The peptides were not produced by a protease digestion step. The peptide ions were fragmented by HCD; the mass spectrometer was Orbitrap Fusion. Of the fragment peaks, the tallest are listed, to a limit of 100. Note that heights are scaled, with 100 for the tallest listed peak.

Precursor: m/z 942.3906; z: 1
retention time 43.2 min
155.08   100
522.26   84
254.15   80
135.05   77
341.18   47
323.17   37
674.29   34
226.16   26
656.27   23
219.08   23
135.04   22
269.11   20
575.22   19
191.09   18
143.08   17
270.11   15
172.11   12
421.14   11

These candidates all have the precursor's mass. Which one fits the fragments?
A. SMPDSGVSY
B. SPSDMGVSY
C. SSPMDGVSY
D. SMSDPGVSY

D
For the b and y ions, the match counts are 4 for A, 3 for B, 3 for C and 6 for D.

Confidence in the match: 0.99
Assignments: [(522.26, "y5"), (254.15, "int PGV"), (341.18, "int PGVS"), (674.29, "b7"), (656.27, "b7-18"), (219.08, "b2"), (269.11, "y2"), (575.22, "b6"), (191.09, "a2"), (270.11, "int DPG"), (421.14, "b4")]